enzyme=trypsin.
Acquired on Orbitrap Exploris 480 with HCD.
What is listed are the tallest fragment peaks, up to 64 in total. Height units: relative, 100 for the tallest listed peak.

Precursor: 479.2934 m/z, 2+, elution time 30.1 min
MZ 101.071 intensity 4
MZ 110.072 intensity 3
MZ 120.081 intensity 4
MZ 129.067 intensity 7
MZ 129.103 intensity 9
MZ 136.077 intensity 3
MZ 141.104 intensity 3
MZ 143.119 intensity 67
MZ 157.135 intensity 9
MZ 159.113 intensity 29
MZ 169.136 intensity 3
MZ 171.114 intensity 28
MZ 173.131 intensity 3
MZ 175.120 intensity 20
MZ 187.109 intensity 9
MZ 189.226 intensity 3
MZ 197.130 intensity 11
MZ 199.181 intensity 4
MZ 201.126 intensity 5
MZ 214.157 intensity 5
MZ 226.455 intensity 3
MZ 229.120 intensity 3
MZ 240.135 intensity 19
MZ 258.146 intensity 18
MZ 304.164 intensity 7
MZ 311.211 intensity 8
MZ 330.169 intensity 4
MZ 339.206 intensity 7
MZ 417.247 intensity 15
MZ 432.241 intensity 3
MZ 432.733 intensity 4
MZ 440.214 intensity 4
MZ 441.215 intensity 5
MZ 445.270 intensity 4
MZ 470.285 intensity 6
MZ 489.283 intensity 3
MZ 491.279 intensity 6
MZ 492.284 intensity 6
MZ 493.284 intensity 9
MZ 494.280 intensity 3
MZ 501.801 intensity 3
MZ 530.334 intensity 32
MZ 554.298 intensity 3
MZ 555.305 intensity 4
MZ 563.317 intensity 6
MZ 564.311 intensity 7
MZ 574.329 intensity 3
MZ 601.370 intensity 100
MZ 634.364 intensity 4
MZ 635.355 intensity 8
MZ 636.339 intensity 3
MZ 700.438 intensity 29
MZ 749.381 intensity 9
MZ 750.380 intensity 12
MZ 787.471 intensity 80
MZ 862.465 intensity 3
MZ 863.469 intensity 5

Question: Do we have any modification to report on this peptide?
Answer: No reportable modification.

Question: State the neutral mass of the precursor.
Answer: The expression (m/z − 1.00728) × 2 evaluates to 956.572 Da.

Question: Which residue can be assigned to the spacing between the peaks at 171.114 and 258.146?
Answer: The observed gap, 87.032, agrees with the residue mass of serine (S), 87.032.

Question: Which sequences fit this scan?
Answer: GLSVALLER (confidence 0.99)

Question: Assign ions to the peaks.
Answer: {"143.119": "a2", "159.113": "int SV-CO", "171.114": "b2", "173.131": "int LS-CO", "175.120": "y1", "187.109": "int SV", "201.126": "int LS", "240.135": "b3-H2O", "258.146": "b3", "304.164": "y2", "339.206": "b4-H2O", "417.247": "y3", "470.285": "parent-H2O^2+", "530.334": "y4", "601.370": "y5", "700.438": "y6", "787.471": "y7"}

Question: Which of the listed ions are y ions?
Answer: y1, y2, y3, y4, y5, y6 and y7.

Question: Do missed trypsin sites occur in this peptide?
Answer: No missed sites.